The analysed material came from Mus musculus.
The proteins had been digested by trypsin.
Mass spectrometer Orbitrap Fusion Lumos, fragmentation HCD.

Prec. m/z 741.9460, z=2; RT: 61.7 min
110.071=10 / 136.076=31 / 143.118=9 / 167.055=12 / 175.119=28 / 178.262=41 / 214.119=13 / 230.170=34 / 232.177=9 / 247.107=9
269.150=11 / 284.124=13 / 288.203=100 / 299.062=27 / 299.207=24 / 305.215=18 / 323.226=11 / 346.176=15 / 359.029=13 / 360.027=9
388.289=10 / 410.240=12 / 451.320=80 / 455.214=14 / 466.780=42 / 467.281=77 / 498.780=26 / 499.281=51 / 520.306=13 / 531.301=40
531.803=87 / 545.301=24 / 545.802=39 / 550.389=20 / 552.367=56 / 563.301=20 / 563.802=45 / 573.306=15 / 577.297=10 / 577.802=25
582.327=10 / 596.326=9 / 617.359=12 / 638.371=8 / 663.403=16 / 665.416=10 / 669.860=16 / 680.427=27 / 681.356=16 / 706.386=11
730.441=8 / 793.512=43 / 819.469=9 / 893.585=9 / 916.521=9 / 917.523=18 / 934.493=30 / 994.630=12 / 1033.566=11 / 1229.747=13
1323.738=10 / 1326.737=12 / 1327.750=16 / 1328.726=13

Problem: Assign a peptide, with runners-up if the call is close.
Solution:
  VGGIYTVLQTK[+304.2071] (confidence 98%)

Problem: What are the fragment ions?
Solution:
m/z 136.076: Imm-Y
m/z 214.119: b3
m/z 305.215: cleaved tag
m/z 451.320: y1
m/z 552.367: y2
m/z 573.306: b6-H2O
m/z 663.403: y3-NH3
m/z 680.427: y3
m/z 793.512: y4

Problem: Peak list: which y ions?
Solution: y1, y2, y3 and y4.

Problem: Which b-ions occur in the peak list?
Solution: b3.